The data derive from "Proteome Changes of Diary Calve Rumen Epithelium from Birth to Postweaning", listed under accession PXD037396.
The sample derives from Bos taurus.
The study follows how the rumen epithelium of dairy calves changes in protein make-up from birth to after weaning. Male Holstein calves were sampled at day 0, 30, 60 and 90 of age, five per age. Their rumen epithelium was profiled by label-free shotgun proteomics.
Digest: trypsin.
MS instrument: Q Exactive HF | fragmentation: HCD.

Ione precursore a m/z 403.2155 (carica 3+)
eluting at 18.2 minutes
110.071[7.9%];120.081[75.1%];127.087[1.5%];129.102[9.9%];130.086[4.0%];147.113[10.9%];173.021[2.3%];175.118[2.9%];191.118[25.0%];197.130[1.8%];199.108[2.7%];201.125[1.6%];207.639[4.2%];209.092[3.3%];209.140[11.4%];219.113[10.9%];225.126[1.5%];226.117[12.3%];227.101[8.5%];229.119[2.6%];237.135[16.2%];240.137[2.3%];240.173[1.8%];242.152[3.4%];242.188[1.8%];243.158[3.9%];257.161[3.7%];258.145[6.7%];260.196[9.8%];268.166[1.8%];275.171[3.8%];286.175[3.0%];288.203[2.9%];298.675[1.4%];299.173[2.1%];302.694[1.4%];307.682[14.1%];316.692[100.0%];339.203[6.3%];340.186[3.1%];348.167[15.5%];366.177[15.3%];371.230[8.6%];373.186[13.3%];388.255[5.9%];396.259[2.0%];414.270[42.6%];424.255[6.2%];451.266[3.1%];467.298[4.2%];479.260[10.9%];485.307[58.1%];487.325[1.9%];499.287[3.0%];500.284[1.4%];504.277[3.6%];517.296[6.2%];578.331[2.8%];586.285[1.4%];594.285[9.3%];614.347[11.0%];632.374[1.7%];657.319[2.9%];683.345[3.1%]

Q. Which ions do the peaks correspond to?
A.
y1+ +K 147.113
y2+ +Q 275.171
y3+ +I 388.255
y4+ +E 517.296
y5+ +P 614.347
y5++ 307.682
b2+ +HV 237.135
b3+ +E 366.177
b4+ +I 479.260
b4++ 240.137
b5+ +D 594.285
y1-H2O+ 129.102
y1-NH3+ 130.086
y2-H2O+ 257.161
y2-NH3+ 258.145
y3-NH3+ 371.230
y4-H2O+ 499.287
y5-H2O++ 298.675
b3-H2O+ 348.167
a2+ 209.140
a4+ 451.266
int(PEI) 340.186
H immonium 110.071

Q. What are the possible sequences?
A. HVEIDPEIQK (confidence 0.99)

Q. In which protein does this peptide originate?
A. KRT4 protein (KRT4, A4IFP2), residues 133 to 142.

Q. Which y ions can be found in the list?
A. y1, y2, y3, y4 and y5.

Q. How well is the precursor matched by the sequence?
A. theoretical_mz=403.2154; error=+0.2 ppm.